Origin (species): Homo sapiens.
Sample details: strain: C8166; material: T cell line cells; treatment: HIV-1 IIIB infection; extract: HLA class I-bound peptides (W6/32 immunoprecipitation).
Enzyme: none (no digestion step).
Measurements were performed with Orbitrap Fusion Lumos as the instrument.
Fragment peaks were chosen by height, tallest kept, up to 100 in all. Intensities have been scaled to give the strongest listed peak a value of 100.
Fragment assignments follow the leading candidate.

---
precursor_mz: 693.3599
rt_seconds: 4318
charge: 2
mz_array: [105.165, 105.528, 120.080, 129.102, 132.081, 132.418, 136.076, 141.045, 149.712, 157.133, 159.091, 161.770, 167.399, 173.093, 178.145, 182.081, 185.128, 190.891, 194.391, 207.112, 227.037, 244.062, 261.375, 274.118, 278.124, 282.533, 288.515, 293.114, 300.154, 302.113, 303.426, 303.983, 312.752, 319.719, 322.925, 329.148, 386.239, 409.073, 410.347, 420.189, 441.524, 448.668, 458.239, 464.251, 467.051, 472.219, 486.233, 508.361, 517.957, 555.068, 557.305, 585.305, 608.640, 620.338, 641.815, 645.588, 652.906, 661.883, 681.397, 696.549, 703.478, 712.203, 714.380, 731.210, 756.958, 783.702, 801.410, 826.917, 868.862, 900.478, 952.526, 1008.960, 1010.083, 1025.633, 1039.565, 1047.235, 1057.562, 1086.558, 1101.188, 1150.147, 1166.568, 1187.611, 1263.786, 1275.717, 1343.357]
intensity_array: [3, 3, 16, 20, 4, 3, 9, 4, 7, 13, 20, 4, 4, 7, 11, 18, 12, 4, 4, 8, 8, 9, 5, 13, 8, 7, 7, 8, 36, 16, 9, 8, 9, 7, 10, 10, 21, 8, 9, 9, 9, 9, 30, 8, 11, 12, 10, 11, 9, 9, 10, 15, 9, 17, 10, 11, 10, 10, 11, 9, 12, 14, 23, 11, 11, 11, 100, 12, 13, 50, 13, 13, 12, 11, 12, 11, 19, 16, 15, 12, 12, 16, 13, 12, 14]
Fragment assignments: y1 at 182.08, y2 at 329.15, y6 at 714.38, y7 at 801.41, y8 at 900.48, y9 at 1086.56, b2 at 185.13, b3 at 300.15, b4 at 486.23, b5 at 585.31, b10 at 1057.56, b9-H2O at 952.53, b11-NH3 at 1187.61, a2 at 157.13, a4 at 458.24, a5 at 557.31, internal SGKI at 386.24, internal ADWV at 472.22, immonium F at 120.08, immonium Y at 136.08, immonium W at 159.09
Hits:
- LADWVSGKISFY - near certain, 99%
Modifications: none | Calculated mass: 1384.7027 Da | Mass error: +1.8 ppm | Intensity explained: 43% | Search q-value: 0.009 | Source protein: Guanine nucleotide-binding protein-like 3-like protein (GNL3L, Q9NVN8) | Protein's organism: Homo sapiens | Precursor neutral mass: 1384.705 Da